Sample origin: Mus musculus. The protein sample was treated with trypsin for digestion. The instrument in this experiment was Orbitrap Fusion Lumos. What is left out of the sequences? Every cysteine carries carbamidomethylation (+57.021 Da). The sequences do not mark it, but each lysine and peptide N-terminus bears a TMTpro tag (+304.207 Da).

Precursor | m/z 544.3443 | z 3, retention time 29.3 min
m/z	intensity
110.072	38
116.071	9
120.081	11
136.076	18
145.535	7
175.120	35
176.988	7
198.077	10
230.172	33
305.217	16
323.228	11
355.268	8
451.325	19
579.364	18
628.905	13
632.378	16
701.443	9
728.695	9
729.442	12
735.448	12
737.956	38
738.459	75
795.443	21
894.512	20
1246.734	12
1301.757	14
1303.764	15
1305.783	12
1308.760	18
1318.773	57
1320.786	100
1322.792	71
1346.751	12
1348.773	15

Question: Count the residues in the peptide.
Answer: Residues: 9.

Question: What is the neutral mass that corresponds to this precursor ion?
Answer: Computed: 1630.011 Da. Method: (m/z − 1.00728) × 3.

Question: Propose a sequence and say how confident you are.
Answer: KVYGTVLSR
Conf.: 0.99

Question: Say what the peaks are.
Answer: Y immonium 136.076; y1 175.120; whole tag 305.217; b5++ 579.364; b6++ 628.905; y6 632.378; y7 795.443; y8 894.512

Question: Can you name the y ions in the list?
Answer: y1, y6, y7 and y8.

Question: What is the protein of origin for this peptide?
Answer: Alpha-aminoadipic semialdehyde synthase, mitochondrial (Aass, Q99K67), residues 259 to 267.

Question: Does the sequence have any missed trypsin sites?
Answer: 1 in total, after K1.